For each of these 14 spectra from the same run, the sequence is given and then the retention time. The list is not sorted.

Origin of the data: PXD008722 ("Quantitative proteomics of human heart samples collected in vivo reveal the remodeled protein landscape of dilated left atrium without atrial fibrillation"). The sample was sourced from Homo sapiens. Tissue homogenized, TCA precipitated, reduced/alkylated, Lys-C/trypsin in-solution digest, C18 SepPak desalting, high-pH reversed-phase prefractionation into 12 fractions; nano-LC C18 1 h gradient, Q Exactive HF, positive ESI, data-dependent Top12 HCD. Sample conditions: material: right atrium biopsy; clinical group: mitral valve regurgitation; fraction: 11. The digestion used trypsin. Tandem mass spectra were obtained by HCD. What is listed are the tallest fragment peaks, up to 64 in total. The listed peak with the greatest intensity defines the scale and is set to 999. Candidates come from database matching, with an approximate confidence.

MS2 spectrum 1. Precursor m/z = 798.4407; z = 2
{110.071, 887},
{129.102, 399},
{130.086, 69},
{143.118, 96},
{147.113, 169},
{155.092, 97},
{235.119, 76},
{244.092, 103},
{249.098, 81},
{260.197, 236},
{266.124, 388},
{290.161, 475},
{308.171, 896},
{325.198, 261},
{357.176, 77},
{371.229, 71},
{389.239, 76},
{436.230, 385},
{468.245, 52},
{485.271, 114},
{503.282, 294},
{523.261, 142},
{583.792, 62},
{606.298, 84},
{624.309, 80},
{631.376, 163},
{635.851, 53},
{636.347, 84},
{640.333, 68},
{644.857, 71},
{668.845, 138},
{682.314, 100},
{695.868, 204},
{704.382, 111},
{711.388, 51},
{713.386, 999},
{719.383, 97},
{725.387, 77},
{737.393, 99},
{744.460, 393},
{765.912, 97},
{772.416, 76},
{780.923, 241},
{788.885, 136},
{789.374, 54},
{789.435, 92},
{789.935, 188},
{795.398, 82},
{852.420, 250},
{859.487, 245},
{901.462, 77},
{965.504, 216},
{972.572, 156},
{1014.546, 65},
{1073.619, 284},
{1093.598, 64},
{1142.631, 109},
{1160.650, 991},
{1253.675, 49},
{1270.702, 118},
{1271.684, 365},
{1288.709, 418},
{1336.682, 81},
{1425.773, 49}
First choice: GIHQSTIDLKNELK
How sure: 99%
Annotation:
mz,ion
147.113,y1
260.197,y2
389.239,y3
503.282,y4
631.376,y5
744.460,y6
859.487,y7
972.572,y8
1073.619,y9
1160.650,y10
1288.709,y11
644.857,y11 2+
1425.773,y12
713.386,y12 2+
308.171,b3
436.230,b4
523.261,b5
624.309,b6
737.393,b7
852.420,b8
965.504,b9
1093.598,b10
1336.682,b12
668.845,b12 2+
725.387,b13 2+
129.102,y1-H2O
130.086,y1-NH3
371.229,y3-H2O
485.271,y4-H2O
1142.631,y10-H2O
1270.702,y11-H2O
1271.684,y11-NH3
635.851,y11-H2O 2+
636.347,y11-NH3 2+
704.382,y12-H2O 2+
290.161,b3-H2O
606.298,b6-H2O
719.383,b7-H2O
143.118,a2
789.435,prec-H2O 2+
789.935,prec-NH3 2+
244.092,int. NE
266.124,int. HQ
357.176,int. NEL
110.071,Imm-H
Elution time: 27.1 minutes

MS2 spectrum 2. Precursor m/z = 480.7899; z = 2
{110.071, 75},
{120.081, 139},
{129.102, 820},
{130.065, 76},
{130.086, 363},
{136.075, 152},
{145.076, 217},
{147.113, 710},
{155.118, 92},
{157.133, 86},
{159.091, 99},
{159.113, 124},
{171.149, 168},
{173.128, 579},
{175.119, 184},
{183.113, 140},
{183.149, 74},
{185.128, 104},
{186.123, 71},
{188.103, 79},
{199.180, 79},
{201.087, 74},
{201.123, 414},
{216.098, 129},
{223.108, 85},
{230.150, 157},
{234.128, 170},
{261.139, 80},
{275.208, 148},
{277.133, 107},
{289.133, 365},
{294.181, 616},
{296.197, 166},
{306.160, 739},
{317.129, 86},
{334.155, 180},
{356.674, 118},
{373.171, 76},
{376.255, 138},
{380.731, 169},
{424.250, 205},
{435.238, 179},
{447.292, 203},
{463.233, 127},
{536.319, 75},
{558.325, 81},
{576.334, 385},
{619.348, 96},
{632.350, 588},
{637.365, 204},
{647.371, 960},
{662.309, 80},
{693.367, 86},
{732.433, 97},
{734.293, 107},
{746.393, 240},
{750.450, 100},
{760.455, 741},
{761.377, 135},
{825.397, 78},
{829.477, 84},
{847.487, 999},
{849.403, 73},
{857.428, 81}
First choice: LSLAEATKK
How sure: 99%
Annotation:
mz,ion
147.113,y1
275.208,y2
376.255,y3
447.292,y4
576.334,y5
647.371,y6
760.455,y7
380.731,y7 2+
847.487,y8
424.250,y8 2+
201.123,b2
129.102,y1-H2O
130.086,y1-NH3
558.325,y5-H2O
829.477,y8-H2O
183.113,b2-H2O
296.197,b3-H2O
173.128,a2
157.133,int. LA-CO
185.128,int. LA
201.087,int. AE
230.150,int. TK
373.171,int. AEAT
Elution time: 15.5 minutes

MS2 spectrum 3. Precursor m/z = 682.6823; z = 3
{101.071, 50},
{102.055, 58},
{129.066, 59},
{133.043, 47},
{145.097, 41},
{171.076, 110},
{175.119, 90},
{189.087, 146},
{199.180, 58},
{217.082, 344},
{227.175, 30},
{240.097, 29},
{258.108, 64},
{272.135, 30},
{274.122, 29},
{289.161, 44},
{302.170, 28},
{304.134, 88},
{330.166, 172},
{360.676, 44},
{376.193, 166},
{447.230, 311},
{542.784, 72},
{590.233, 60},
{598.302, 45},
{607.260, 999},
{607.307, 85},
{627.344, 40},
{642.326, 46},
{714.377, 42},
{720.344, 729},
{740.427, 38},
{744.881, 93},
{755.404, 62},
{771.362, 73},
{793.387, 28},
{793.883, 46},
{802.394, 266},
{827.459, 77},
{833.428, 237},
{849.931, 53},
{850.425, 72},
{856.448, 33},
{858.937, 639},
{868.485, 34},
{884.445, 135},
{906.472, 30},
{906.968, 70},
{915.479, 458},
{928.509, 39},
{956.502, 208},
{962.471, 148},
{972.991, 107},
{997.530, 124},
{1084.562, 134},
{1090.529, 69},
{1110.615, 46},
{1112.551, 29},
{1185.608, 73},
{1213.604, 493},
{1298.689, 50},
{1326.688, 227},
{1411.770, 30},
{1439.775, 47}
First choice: TDIIDRLEQELLC(cam)ASNR
How sure: 99%
Annotation:
mz,ion
175.119,y1
289.161,y2
376.193,y3
447.230,y4
607.260,y5
304.134,y5 2+
720.344,y6
360.676,y6 2+
833.428,y7
962.471,y8
1090.529,y9
744.881,y12 2+
802.394,y13 2+
858.937,y14 2+
915.479,y15 2+
972.991,y16 2+
217.082,b2
330.166,b3
714.377,b6
827.459,b7
956.502,b8
1084.562,b9
542.784,b9 2+
1213.604,b10
607.307,b10 2+
1326.688,b11
1439.775,b12
272.135,y2-NH3
590.233,y5-NH3
793.387,y13-H2O 2+
793.883,y13-NH3 2+
849.931,y14-H2O 2+
850.425,y14-NH3 2+
906.472,y15-H2O 2+
906.968,y15-NH3 2+
598.302,b10-H2O 2+
189.087,a2
302.170,a3
928.509,a8
1185.608,a10
1298.689,a11
1411.770,a12
199.180,int. II-CO
227.175,int. II
240.097,int. EQ-H2O
258.108,int. EQ
274.122,int. LC(cam)
101.071,Imm-Q
102.055,Imm-E
133.043,Imm-C(cam)
Elution time: 57.0 minutes

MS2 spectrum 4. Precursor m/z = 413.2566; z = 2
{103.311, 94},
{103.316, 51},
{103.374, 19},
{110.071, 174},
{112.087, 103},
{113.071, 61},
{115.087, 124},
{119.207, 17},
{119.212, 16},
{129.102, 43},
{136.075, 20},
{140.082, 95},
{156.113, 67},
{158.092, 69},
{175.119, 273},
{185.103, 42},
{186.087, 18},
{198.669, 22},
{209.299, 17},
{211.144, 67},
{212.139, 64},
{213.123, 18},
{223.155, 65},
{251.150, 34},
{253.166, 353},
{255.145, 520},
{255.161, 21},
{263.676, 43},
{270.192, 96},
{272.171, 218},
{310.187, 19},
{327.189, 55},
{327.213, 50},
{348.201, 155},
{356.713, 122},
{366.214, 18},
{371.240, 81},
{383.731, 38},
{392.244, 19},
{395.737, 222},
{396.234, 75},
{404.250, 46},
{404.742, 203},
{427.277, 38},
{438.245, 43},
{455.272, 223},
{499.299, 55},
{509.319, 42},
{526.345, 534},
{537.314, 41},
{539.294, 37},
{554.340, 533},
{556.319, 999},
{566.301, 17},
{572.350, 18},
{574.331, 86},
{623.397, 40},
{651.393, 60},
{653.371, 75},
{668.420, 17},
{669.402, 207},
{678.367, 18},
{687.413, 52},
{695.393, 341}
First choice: LRGQVPR
How sure: 99%
Annotation:
mz,ion
175.119,y1
272.171,y2
371.240,y3
499.299,y4
556.319,y5
356.713,y6 2+
270.192,b2
327.213,b3
455.272,b4
554.340,b5
651.393,b6
158.092,y1-NH3
255.145,y2-NH3
539.294,y5-NH3
695.393,y6-NH3
348.201,y6-NH3 2+
253.166,b2-NH3
310.187,b3-NH3
438.245,b4-NH3
537.314,b5-NH3
427.277,a4
526.345,a5
623.397,a6
404.250,prec-H2O 2+
404.742,prec-NH3 2+
186.087,int. GQ
112.087,Imm-R-NH3
Elution time: 8.4 minutes

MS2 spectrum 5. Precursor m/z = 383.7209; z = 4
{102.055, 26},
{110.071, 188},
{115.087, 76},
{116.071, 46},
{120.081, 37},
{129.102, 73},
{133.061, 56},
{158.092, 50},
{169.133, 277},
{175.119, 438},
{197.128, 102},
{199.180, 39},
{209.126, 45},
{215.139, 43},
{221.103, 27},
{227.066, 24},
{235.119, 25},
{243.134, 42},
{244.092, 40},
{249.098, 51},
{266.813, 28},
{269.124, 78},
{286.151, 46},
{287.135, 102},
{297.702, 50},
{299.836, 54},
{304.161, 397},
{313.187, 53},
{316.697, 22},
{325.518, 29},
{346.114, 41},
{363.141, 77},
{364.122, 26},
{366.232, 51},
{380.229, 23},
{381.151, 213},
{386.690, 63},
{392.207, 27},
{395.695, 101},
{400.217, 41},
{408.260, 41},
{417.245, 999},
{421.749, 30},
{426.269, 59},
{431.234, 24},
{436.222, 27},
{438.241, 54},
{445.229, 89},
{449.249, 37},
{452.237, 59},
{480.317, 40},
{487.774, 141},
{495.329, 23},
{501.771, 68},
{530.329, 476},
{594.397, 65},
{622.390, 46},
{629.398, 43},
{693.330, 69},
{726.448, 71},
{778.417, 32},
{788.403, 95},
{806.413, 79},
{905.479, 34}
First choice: DQHPSKIPVIIER
How sure: 99%
Annotation:
mz,ion
175.119,y1
304.161,y2
417.245,y3
209.126,y3 2+
530.329,y4
629.398,y5
726.448,y6
244.092,b2
381.151,b3
693.330,b6
806.413,b7
452.237,b8 2+
501.771,b9 2+
158.092,y1-NH3
286.151,y2-H2O
287.135,y2-NH3
400.217,y3-NH3
227.066,b2-NH3
363.141,b3-H2O
364.122,b3-NH3
788.403,b7-H2O
778.417,a7
169.133,int. PV-CO
197.128,int. PV
215.139,int. IE-CO
235.119,int. HP
243.134,int. IE
313.187,int. PSK
426.269,int. PSKI
622.390,int. PSKIPV
102.055,Imm-E
110.071,Imm-H
Elution time: 28.6 minutes

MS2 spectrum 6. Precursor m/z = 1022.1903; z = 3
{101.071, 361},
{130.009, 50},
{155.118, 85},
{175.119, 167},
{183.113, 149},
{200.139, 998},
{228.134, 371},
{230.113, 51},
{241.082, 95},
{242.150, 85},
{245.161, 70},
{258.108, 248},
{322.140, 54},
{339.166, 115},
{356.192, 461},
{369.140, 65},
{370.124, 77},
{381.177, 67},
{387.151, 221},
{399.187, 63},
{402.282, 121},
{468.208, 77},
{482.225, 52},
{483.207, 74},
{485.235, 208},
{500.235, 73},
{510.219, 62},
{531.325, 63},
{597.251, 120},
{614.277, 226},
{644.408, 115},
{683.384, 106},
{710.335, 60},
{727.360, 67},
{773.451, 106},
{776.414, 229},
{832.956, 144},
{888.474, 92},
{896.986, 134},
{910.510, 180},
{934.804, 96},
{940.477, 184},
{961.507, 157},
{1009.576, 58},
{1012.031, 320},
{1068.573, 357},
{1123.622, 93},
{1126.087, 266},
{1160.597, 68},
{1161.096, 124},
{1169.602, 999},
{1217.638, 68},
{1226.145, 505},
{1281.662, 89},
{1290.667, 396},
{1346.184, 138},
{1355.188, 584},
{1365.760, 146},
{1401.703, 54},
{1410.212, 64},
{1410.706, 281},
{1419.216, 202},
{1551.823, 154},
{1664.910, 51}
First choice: NLQEEISDLTEQLGEGGKNVHELEKVR
How sure: 99%
Annotation:
mz,ion
175.119,y1
402.282,y3
531.325,y4
644.408,y5
773.451,y6
910.510,y7
1009.576,y8
1123.622,y9
1365.760,y12
683.384,y12 2+
1551.823,y14
776.414,y14 2+
1664.910,y15
832.956,y15 2+
896.986,y16 2+
961.507,y17 2+
1012.031,y18 2+
1068.573,y19 2+
1126.087,y20 2+
1169.602,y21 2+
1226.145,y22 2+
1290.667,y23 2+
1355.188,y24 2+
1419.216,y25 2+
228.134,b2
356.192,b3
485.235,b4
614.277,b5
727.360,b6
888.474,y16-NH3 2+
1160.597,y21-H2O 2+
1161.096,y21-NH3 2+
1217.638,y22-NH3 2+
1281.662,y23-H2O 2+
1346.184,y24-H2O 2+
1410.212,y25-H2O 2+
1410.706,y25-NH3 2+
339.166,b3-NH3
468.208,b4-NH3
597.251,b5-NH3
710.335,b6-NH3
200.139,a2
230.113,int. QE-CO
242.150,int. LQ
258.108,int. QE
369.140,int. QEE-H2O
387.151,int. QEE
500.235,int. LQEE
101.071,Imm-Q
Elution time: 53.6 minutes

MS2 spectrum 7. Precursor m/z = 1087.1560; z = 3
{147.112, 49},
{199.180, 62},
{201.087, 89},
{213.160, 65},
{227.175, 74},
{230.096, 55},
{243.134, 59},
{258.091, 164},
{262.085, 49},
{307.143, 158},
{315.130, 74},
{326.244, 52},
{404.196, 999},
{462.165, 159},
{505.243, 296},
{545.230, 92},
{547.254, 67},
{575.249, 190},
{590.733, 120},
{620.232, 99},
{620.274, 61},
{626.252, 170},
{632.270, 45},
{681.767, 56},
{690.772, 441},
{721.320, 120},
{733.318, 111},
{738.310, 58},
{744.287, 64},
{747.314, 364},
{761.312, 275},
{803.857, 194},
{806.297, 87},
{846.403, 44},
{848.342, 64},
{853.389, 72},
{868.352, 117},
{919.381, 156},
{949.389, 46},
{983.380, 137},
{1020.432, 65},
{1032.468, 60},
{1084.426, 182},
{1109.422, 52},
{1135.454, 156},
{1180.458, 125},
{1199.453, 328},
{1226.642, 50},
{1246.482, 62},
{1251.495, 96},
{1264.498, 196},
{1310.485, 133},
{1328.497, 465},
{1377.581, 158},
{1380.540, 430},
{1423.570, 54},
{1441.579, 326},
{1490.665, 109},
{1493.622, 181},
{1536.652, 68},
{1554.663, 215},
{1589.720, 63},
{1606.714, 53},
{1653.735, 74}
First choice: AENM(ox)LGESTC(cam)AAELLVLLEDTDM(ox)TDTPC(cam)K
How sure: 99%
Annotation:
mz,ion
147.112,y1
307.143,y2
404.196,y3
505.243,y4
620.274,y5
721.320,y6
868.352,y7
983.380,y8
1084.426,y9
1199.453,y10
1328.497,y11
1441.579,y12
1554.663,y13
1653.735,y14
201.087,b2
315.130,b3
462.165,b4
575.249,b5
632.270,b6
761.312,b7
848.342,b8
949.389,b9
1109.422,b10
1180.458,b11
1251.495,b12
1380.540,b13
1493.622,b14
1606.714,b15
919.381,y8-CH4SO
1020.432,y9-CH4SO
1135.454,y10-CH4SO
1264.498,y11-CH4SO
1310.485,y11-H2O
1377.581,y12-CH4SO
1423.570,y12-H2O
1490.665,y13-CH4SO
1536.652,y13-H2O
744.287,b7-NH3
547.254,a5
733.318,a7
199.180,int. LL-CO
213.160,int. LV
227.175,int. LL
230.096,int. PC(cam)-CO
243.134,int. EL
258.091,int. PC(cam)
262.085,int. NM(ox)
326.244,int. LLV
Elution time: 57.0 minutes

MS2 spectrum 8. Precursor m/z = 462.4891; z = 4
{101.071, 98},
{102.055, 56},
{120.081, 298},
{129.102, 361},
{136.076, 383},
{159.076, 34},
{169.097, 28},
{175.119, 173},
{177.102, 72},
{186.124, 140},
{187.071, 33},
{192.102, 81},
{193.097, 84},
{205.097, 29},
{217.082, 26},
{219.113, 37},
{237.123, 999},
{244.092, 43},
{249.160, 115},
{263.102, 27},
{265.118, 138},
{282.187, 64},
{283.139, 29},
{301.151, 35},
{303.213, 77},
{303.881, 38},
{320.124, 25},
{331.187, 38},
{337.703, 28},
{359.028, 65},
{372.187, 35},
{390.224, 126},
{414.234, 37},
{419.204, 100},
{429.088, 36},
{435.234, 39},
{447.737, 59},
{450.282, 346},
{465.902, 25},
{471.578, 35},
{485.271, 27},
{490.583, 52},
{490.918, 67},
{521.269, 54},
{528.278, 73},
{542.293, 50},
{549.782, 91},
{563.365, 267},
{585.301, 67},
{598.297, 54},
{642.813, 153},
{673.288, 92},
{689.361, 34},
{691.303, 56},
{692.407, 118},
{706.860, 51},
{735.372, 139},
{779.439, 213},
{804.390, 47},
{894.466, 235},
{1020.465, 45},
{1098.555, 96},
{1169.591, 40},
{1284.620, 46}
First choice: TYLGKDAGFDSEIFKR
How sure: 99%
Annotation:
mz,ion
175.119,y1
303.213,y2
450.282,y3
563.365,y4
282.187,y4 2+
692.407,y5
779.439,y6
390.224,y6 2+
894.466,y7
447.737,y7 2+
521.269,y8 2+
1098.555,y9
549.782,y9 2+
1169.591,y10
585.301,y10 2+
1284.620,y11
642.813,y11 2+
706.860,y12 2+
471.578,y12 3+
735.372,y13 2+
490.583,y13 3+
528.278,y14 3+
265.118,b2
337.703,y5-H2O 2+
237.123,a2
159.076,int. DA-CO
177.102,int. GF-CO
186.124,int. GK
187.071,int. DA
205.097,int. GF
217.082,int. SE
244.092,int. DAG
263.102,int. FD
301.151,int. GKD
320.124,int. GFD
372.187,int. GKDA
414.234,int. LGKD
102.055,Imm-E
120.081,Imm-F
136.076,Imm-Y
490.918,y13 3+ M+1
Elution time: 39.2 minutes

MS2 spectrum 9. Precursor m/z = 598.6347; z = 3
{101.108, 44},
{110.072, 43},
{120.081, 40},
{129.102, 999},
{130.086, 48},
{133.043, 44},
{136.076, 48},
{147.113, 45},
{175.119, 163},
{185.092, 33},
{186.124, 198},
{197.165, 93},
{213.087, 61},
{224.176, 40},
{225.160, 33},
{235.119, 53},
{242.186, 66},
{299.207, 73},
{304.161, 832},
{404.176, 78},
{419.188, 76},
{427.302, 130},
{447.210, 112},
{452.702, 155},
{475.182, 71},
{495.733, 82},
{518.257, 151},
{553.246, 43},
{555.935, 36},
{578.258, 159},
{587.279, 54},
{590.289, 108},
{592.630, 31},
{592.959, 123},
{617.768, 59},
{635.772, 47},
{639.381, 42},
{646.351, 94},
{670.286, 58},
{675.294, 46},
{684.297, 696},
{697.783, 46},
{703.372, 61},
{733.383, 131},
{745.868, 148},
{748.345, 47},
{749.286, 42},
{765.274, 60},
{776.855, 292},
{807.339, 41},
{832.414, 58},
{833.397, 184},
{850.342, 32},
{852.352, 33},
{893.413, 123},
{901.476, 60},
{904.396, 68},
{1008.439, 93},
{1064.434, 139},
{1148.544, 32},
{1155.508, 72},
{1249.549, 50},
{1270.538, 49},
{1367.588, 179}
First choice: KLGKPDFDC(cam)SKVDER
How sure: 99%
Annotation:
mz,ion
175.119,y1
304.161,y2
419.188,y3
518.257,y4
646.351,y5
733.383,y6
893.413,y7
447.210,y7 2+
1008.439,y8
1155.508,y9
578.258,y9 2+
1270.538,y10
635.772,y10 2+
1367.588,y11
684.297,y11 2+
748.345,y12 2+
776.855,y13 2+
833.397,y14 2+
555.935,y14 3+
242.186,b2
299.207,b3
427.302,b4
639.381,b6
901.476,b8
1148.544,b10
745.868,b13 2+
675.294,y11-H2O 2+
224.176,b2-H2O
225.160,b2-NH3
101.108,a1
592.630,prec-H2O 3+
592.959,prec-NH3 3+
185.092,int. PD-CO
186.124,int. GK
213.087,int. PD
475.182,int. PDFD
120.081,Imm-F
133.043,Imm-C(cam)
Elution time: 19.0 minutes

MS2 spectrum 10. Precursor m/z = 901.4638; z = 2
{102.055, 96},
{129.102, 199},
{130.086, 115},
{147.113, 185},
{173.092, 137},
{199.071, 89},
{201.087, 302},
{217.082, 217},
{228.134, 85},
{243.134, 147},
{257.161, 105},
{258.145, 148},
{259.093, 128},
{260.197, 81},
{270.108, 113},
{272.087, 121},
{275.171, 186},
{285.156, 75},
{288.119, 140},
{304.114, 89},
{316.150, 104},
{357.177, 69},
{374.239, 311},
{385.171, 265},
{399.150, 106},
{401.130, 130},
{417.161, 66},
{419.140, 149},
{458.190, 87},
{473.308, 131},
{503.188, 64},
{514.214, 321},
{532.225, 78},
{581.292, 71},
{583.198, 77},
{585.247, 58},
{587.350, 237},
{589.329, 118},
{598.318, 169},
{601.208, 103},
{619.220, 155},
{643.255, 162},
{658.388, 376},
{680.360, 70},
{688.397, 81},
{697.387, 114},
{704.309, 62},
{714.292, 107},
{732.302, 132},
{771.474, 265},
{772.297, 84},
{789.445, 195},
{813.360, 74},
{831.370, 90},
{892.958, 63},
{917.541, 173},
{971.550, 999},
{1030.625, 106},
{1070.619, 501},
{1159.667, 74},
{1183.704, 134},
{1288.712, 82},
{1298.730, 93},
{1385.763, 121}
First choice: AESESDLVAEIANVVQK
How sure: 99%
Annotation:
mz,ion
147.113,y1
275.171,y2
374.239,y3
473.308,y4
587.350,y5
658.388,y6
771.474,y7
971.550,y9
1070.619,y10
1183.704,y11
1298.730,y12
1385.763,y13
201.087,b2
288.119,b3
417.161,b4
619.220,b6
732.302,b7
831.370,b8
129.102,y1-H2O
130.086,y1-NH3
257.161,y2-H2O
258.145,y2-NH3
270.108,b3-H2O
399.150,b4-H2O
601.208,b6-H2O
714.292,b7-H2O
813.360,b8-H2O
173.092,a2
704.309,a7
199.071,int. ES-H2O
217.082,int. ES
228.134,int. VQ
243.134,int. EI
285.156,int. ANV
304.114,int. SES
316.150,int. SDL
419.140,int. SESD
102.055,Imm-E
Elution time: 55.5 minutes

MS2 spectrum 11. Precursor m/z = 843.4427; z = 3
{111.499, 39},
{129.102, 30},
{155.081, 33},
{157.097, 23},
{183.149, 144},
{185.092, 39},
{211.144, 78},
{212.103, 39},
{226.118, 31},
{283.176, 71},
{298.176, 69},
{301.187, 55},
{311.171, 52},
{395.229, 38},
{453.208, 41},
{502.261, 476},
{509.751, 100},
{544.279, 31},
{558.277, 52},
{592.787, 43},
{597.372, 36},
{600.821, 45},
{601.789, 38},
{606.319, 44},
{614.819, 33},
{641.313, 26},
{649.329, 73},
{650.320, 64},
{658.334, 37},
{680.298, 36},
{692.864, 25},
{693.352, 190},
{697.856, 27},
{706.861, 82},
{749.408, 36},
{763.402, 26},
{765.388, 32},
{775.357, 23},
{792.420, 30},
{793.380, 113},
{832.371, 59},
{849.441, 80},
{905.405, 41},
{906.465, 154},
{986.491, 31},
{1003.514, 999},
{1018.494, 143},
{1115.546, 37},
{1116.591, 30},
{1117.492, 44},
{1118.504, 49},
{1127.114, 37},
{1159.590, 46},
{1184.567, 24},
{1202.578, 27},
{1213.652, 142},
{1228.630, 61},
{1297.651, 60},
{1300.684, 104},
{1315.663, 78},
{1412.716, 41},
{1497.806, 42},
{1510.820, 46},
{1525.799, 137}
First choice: LPTTDGAHPQPISPIPGGVSSSGLSR
How sure: 99%
Annotation:
mz,ion
606.319,y6
693.352,y7
792.420,y8
849.441,y9
906.465,y10
1003.514,y11
502.261,y11 2+
1116.591,y12
1213.652,y13
1300.684,y14
1510.820,y16
1159.590,y24 2+
211.144,b2
793.380,b8
1018.494,b10
509.751,b10 2+
1115.546,b11
558.277,b11 2+
1228.630,b12
614.819,b12 2+
1315.663,b13
658.334,b13 2+
1412.716,b14
706.861,b14 2+
1525.799,b15
763.402,b15 2+
986.491,y11-NH3
395.229,b4-H2O
1297.651,b13-H2O
649.329,b13-H2O 2+
697.856,b14-H2O 2+
183.149,a2
765.388,a8
1497.806,a15
129.102,int. GV-CO
155.081,int. PG
157.097,int. GV
185.092,int. SP
212.103,int. PGG
226.118,int. PQ
298.176,int. PIS
311.171,int. PGGV
Elution time: 41.2 minutes

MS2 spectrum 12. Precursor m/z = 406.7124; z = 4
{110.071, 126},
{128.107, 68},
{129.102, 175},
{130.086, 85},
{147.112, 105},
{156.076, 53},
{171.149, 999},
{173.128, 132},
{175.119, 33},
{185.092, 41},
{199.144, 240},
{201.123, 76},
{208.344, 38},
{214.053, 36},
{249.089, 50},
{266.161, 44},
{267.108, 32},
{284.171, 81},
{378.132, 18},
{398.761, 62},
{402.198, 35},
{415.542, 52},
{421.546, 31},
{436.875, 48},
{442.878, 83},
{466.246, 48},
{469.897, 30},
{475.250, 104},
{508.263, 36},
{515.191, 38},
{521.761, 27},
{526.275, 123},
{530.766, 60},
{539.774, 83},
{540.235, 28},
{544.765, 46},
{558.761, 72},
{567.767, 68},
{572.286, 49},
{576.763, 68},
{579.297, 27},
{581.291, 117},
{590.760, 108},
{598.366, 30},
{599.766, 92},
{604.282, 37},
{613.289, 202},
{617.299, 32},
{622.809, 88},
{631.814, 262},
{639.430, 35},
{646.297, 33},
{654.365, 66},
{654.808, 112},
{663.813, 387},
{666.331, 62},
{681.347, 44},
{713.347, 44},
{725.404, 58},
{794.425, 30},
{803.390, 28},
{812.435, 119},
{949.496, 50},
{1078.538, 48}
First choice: VVVTM(ox)EHSAKGNAHK
How sure: 99%
Annotation:
mz,ion
147.112,y1
284.171,y2
526.275,y5
654.365,y6
725.404,y7
812.435,y8
949.496,y9
475.250,y9 2+
1078.538,y10
539.774,y10 2+
613.289,y11 2+
663.813,y12 2+
442.878,y12 3+
713.347,y13 2+
199.144,b2
129.102,y1-H2O
130.086,y1-NH3
266.161,y2-H2O
794.425,y8-H2O
466.246,y9-H2O 2+
530.766,y10-H2O 2+
581.291,y11-CH4SO 2+
604.282,y11-H2O 2+
631.814,y12-CH4SO 2+
654.808,y12-H2O 2+
681.347,y13-CH4SO 2+
171.149,a2
173.128,int. VT-CO
201.123,int. VT
249.089,int. TM(ox)
267.108,int. EH
378.132,int. TM(ox)E
515.191,int. TM(ox)EH
110.071,Imm-H
Elution time: 5.9 minutes

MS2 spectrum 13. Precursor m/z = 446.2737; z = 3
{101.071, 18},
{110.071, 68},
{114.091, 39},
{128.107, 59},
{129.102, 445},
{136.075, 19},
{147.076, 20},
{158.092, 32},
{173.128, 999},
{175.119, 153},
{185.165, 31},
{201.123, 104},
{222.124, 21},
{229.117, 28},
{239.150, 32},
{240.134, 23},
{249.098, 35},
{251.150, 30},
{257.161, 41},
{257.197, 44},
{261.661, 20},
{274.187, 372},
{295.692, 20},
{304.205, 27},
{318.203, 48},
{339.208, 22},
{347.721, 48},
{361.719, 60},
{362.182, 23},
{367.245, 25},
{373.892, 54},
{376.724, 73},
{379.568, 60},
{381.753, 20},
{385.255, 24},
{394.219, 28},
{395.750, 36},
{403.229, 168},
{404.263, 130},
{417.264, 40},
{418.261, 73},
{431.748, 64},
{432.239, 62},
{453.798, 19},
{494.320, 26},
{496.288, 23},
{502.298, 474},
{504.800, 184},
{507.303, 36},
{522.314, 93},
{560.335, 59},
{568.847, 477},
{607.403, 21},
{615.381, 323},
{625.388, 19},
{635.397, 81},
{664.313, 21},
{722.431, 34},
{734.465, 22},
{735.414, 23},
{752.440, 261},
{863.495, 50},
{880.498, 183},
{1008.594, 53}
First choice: SIKKQHLVEVR
How sure: 99%
Annotation:
mz,ion
175.119,y1
274.187,y2
403.229,y3
502.298,y4
615.381,y5
752.440,y6
376.724,y6 2+
880.498,y7
1008.594,y8
504.800,y8 2+
568.847,y9 2+
379.568,y9 3+
625.388,y10 2+
417.264,y10 3+
201.123,b2
722.431,b6
361.719,b6 2+
418.261,b7 2+
158.092,y1-NH3
257.161,y2-NH3
735.414,y6-NH3
431.748,y7-H2O 2+
432.239,y7-NH3 2+
496.288,y8-NH3 2+
560.335,y9-NH3 2+
173.128,a2
229.117,int. VE
251.150,int. HL
257.197,int. KK
385.255,int. KKQ
394.219,int. KQH
507.303,int. KQHL
522.314,int. KKQH
101.071,Imm-Q
110.071,Imm-H
Elution time: 9.9 minutes

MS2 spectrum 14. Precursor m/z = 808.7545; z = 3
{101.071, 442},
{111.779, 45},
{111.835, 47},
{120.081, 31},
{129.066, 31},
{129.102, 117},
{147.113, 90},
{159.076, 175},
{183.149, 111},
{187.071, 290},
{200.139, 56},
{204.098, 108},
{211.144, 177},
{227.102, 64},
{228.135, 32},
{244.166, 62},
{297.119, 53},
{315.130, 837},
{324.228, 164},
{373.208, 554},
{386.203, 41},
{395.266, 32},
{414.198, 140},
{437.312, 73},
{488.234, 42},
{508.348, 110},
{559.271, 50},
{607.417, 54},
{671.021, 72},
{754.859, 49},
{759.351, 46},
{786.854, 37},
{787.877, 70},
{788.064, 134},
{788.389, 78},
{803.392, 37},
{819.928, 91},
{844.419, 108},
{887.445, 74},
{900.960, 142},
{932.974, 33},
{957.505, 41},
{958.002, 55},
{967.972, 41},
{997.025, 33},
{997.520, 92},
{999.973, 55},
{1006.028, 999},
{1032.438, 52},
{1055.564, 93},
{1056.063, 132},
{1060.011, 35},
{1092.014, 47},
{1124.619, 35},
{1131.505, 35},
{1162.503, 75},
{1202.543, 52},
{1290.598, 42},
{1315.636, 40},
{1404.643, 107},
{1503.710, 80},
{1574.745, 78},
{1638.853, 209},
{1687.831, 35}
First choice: DAQVPIILAVNKC(cam)DKAEADPEK
How sure: 99%
Annotation:
mz,ion
147.113,y1
373.208,y3
488.234,y4
559.271,y5
759.351,y7
887.445,y8
1162.503,y10
1290.598,y11
1404.643,y12
1503.710,y13
1574.745,y14
787.877,y14 2+
1687.831,y15
844.419,y15 2+
900.960,y16 2+
957.505,y17 2+
1006.028,y18 2+
1055.564,y19 2+
187.071,b2
315.130,b3
414.198,b4
129.102,y1-H2O
997.025,y18-H2O 2+
997.520,y18-NH3 2+
297.119,b3-H2O
159.076,a2
386.203,a4
183.149,int. PI-CO
200.139,int. KA
211.144,int. PI
227.102,int. PE
228.135,int. QV
324.228,int. PII
437.312,int. PIIL
508.348,int. PIILA
607.417,int. PIILAV
101.071,Imm-Q
958.002,y17 2+ M+1
1056.063,y19 2+ M+1
Elution time: 40.1 minutes